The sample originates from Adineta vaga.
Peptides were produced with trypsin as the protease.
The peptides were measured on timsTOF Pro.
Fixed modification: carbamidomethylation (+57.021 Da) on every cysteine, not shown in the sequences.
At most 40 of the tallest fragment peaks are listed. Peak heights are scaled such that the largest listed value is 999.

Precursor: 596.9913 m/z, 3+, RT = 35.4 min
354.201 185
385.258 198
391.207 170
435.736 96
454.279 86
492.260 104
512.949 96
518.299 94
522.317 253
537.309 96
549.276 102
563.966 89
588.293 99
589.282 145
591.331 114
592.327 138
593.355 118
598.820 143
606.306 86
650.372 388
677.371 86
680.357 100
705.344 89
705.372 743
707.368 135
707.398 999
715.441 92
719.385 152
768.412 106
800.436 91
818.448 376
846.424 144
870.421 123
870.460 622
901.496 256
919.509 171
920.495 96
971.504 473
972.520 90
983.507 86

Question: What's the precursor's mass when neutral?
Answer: 1787.952 Da, the result of (m/z minus 1.00728) times 3.

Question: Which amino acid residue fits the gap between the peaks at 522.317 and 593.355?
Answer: A difference of 71.038 is observed; it matches alanine (A), residue mass 71.037.

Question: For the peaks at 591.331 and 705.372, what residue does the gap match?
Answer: Difference 114.041, in line with asparagine (N) (residue mass 114.043).

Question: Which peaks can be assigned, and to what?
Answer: 354.20 y7++, 385.26 y3, 391.21 b4, 435.74 y8++, 492.26 b5, 522.32 y4, 563.97 y16+++, 591.33 b6, 593.36 y5, 650.37 y6, 705.37 b7, 707.40 y7, 768.41 y14++, 800.44 b8-H2O, 818.45 b8, 870.46 y8, 901.50 b9-H2O, 919.51 b9, 971.50 y9

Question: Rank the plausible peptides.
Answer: VGPHTVNITYGGAHIPR (confidence 99%)